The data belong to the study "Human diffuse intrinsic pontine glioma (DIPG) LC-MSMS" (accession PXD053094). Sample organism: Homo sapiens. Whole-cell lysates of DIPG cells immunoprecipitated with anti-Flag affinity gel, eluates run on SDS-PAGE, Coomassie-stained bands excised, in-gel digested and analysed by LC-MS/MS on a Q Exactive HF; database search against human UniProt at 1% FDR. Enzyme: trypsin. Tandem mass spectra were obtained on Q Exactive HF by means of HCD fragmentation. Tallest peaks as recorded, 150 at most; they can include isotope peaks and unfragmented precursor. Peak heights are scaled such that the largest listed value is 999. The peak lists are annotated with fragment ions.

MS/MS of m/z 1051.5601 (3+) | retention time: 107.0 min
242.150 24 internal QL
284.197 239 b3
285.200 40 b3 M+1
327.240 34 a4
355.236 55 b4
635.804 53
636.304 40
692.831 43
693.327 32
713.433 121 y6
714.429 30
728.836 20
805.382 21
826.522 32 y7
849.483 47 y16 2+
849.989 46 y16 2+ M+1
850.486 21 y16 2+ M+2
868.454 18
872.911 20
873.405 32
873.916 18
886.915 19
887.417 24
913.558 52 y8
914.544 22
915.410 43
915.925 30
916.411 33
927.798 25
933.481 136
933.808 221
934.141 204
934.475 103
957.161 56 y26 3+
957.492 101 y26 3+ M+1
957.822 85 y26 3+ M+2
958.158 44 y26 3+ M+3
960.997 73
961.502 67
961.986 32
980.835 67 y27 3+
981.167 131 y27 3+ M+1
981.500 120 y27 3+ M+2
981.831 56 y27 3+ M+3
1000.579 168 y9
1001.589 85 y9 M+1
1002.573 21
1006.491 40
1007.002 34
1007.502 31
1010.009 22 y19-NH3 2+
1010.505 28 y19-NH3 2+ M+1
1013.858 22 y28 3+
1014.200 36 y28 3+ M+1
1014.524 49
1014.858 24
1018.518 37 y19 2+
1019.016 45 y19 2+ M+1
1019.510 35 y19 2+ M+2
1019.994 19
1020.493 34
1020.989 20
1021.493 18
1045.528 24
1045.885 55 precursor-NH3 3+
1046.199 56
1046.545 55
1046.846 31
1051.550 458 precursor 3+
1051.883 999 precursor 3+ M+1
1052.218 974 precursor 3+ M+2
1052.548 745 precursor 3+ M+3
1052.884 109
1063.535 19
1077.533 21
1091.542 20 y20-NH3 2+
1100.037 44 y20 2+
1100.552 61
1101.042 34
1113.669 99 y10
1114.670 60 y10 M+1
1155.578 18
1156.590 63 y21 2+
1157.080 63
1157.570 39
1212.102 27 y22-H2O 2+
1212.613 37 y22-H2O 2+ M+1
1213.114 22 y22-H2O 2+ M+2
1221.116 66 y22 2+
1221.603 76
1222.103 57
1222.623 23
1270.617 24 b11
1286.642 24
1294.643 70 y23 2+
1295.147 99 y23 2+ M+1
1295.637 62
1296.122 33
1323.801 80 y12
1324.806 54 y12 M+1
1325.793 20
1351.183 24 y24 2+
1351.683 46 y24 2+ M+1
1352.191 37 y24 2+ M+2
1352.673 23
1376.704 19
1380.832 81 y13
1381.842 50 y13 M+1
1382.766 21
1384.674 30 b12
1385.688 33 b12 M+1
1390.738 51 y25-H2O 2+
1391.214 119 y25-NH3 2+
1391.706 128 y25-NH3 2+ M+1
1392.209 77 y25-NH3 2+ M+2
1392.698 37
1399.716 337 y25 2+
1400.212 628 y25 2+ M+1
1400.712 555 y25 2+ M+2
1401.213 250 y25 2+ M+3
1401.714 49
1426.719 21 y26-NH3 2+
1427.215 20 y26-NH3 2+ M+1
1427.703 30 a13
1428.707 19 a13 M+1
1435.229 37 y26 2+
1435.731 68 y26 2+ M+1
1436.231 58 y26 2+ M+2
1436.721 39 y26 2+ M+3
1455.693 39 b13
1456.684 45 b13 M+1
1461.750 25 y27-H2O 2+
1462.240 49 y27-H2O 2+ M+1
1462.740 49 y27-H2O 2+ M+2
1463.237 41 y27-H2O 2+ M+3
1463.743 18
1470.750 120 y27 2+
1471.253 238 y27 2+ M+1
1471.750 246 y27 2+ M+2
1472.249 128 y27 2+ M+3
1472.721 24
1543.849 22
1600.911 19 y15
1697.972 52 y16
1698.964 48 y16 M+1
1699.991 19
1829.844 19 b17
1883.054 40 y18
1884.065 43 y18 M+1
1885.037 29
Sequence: LVAAPLFELYDNAPGYGPIISSLPQLLSR with a potassium ion in place of a proton (+37.956 Da) (unlocalised)
Estimated confidence: good
Source protein: Cleavage and polyadenylation specificity factor subunit 5 (NUDT21, O43809)
Protein's organism: Homo sapiens